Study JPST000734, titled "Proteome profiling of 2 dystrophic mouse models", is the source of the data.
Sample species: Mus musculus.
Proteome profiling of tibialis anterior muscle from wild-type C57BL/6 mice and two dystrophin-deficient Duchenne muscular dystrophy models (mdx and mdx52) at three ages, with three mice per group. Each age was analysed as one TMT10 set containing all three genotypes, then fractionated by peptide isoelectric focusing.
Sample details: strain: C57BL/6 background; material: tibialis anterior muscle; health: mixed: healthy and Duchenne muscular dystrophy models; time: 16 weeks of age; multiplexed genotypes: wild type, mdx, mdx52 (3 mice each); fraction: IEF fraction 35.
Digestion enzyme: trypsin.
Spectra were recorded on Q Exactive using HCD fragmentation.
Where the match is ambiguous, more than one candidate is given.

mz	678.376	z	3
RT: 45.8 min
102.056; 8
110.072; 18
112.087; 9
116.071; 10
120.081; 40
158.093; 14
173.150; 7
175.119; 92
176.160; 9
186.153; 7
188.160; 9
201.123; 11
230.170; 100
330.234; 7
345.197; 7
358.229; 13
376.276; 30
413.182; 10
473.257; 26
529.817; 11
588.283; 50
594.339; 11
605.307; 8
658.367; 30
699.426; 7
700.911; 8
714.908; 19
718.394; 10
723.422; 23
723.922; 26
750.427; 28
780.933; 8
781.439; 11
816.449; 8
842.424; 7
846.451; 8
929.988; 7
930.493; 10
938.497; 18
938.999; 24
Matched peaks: 175.119 is y_1, 605.307 is y_5, 718.394 is y_6, 846.451 is y_7, 723.422 is y_10^2+, 780.933 is y_11^2+, 358.229 is b_1, 473.257 is b_2, 588.283 is b_3, 529.817 is b_5^2+, 594.339 is b_6^2+, 658.367 is b_7^2+, 714.908 is b_8^2+, 750.427 is b_9^2+, 158.093 is y_1-NH3, 330.234 is a_1, 102.056 is Imm-E, 112.087 is Imm-R-NH3, 230.170 is whole tag, 723.922 is y_10^2+ isotope, 781.439 is y_11^2+ isotope
Match: [TMT6plex]-QDDLK[TMT6plex]EQLAMVER
Conf.: 99%
Mods: a TMT 6/10/11-plex tag on the N-terminus and a TMT 6/10/11-plex tag on K5
Elemental formula: C81[13C]8H151N21[15N]2O28S
Monoisotopic mass: 2032.1029 Da
Matched intensity: 67%
Backbone bonds with an ion: 9 of 12
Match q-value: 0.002
Source protein: Myosin-4 (Myh4, Q5SX39)
Taxon: Mus musculus
Stretches of unproven order: L4-K5, M10-E12